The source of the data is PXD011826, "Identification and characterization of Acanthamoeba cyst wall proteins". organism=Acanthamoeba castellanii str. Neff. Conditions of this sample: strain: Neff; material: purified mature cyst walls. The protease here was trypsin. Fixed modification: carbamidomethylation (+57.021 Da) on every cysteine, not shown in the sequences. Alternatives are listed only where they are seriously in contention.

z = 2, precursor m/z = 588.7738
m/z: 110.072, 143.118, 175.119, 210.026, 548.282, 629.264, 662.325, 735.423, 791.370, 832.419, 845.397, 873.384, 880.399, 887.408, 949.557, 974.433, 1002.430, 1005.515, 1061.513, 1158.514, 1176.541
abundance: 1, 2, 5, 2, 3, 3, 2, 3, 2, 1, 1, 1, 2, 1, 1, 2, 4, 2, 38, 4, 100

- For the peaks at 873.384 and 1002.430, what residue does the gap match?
  With a residue mass of 129.043, glutamate (E) matches the gap of 129.046.

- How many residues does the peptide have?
  10 residues in total.

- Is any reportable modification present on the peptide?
  No modification to report.

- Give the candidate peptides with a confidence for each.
  1. DGGRENPFER (99%)

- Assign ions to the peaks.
  175.119  y1
548.282  y4
629.264  b6
662.325  y5
791.370  y6
873.384  b8
974.433  a9
1002.430  b9
1061.513  y9
1176.541  prec

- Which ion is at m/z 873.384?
  m/z 873.384 is assigned as b8, that is, the first 8 residues (DGGRENPF), charge 1+.

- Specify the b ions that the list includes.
  b6, b8 and b9.